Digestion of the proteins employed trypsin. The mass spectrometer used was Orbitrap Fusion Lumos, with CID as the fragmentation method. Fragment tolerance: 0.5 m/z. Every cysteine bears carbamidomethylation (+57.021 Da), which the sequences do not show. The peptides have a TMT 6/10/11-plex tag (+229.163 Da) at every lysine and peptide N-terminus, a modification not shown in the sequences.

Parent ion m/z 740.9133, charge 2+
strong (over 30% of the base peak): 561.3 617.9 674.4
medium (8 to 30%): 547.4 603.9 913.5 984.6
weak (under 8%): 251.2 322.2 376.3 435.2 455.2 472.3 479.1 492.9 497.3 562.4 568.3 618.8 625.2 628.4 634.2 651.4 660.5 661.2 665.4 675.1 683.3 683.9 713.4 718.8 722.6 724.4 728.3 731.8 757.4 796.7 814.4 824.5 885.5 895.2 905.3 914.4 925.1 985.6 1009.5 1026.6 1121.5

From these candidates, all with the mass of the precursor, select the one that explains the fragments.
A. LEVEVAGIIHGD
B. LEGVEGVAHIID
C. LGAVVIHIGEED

B
Matched b and y fragment ions: 3 for A, 14 for B and 2 for C.

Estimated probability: 0.99
Explained peaks: y4 at 497.3, b9++ at 561.3, y5 at 568.3, b10++ at 617.9, b4 at 628.4, b11++ at 674.4, precursor-H2O++ at 731.8, b5 at 757.4, b6 at 814.4, b7 at 913.5, b7 isotope at 914.4, b8 at 984.6, b8 isotope at 985.6